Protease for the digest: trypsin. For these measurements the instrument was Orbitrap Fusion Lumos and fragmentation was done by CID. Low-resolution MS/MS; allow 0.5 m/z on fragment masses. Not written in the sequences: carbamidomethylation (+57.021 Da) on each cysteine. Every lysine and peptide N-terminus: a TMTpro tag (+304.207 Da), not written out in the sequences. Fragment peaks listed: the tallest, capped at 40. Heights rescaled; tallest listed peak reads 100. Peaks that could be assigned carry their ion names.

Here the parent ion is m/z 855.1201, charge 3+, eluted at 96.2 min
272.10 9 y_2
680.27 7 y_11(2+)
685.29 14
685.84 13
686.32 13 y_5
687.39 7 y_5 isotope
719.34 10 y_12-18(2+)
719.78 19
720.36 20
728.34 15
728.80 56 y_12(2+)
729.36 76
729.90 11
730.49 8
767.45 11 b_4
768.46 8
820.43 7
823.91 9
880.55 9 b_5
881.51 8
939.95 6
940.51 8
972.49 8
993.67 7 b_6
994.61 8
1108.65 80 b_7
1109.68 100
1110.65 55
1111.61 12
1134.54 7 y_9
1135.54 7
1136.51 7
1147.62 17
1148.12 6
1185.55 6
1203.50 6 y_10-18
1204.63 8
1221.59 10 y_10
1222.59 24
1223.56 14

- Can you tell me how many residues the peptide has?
  A total of 19 residues.

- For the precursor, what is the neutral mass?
  The neutral mass is 2562.338 Da, from (m/z − 1.00728) × 3.

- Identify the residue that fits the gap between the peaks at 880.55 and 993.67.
  Measured gap 113.12 versus residue mass 113.08: a match to leucine or isoleucine (L/I).

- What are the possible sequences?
  * YVTVLLDPHSYDAVVWEPR - very strong, 99%

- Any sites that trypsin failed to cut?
  It has none.

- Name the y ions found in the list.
  y2, y5, y9, y10, y11 and y12.